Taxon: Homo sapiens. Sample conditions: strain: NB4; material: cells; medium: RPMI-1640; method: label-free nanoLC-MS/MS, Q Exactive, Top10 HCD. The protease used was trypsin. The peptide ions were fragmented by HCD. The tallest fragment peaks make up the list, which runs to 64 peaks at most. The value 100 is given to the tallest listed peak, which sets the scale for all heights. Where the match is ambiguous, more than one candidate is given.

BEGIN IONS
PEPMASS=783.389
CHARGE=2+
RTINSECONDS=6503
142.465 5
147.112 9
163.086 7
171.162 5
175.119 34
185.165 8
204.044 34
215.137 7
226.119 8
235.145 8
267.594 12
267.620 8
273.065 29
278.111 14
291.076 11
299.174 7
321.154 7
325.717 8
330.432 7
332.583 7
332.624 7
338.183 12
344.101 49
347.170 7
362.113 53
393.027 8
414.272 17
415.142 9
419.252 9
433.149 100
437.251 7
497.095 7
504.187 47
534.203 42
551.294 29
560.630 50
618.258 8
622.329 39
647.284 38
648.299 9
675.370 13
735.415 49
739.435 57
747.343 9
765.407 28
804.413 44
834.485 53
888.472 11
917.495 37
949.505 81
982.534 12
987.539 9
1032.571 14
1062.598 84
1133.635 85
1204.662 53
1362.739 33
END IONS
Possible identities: {"[Carbamyl]-C[Carbamidomethyl]SAAALDVLANVYR": 0.99}
Chemical formula: C66H108N20O22S; Share of listed intensity explained: 62%; Bonds covered: 13 of 13; Source protein: Transportin-1 (TNPO1, Q92973); Protein positions: 386-399; Neutral mass: 1564.763 Da; Order not fixed by the main ion series: none
Labelled peaks: 175.119: y_1+ | 338.183: y_2+ | 437.251: y_3+ | 551.294: y_4+ | 622.329: y_5+ | 735.415: y_6+ | 834.485: y_7+ | 949.505: y_8+ | 1062.598: y_9+ | 1133.635: y_10+ | 1204.662: y_11+ | 1362.739: y_13+ | 204.044: b_1+ | 291.076: b_2+ | 362.113: b_3+ | 433.149: b_4+ | 504.187: b_5+ | 321.154: y_2-NH3+ | 273.065: b_2-H2O+ | 344.101: b_3-H2O+ | 415.142: b_4-H2O+ | 299.174: int(LAN)